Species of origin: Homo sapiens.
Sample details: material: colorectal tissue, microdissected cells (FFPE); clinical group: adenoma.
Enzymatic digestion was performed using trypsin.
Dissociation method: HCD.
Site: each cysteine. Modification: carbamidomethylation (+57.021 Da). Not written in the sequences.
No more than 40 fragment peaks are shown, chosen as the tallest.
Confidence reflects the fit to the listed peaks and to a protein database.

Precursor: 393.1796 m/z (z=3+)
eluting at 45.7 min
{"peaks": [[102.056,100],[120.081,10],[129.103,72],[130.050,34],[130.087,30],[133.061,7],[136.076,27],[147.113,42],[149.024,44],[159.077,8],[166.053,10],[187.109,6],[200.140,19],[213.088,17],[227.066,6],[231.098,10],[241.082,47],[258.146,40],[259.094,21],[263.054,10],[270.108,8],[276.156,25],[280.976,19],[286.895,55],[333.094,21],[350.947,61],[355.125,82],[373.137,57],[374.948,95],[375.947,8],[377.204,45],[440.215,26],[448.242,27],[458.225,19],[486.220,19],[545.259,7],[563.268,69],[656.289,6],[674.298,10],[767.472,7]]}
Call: EENIEDATEK
ID confidence: 99%
Modified residues: none | Monoisotopic mass: 1176.5146 Da | Precursor error: +2.0 ppm | Cleavages seen: 8 of 9 | Neutral mass: 1176.517 Da | Order not shown by the fragments: none
Identified fragments:
102.06 a1
129.10 y1-H2O
130.09 y1-NH3
147.11 y1
231.10 a2
241.08 b2-H2O
258.15 y2-H2O
259.09 b2
276.16 y2
355.13 b3-H2O
373.14 b3
377.20 y3
448.24 y4
458.23 a4
486.22 b4
545.26 y5-H2O
563.27 y5
674.30 y6-H2O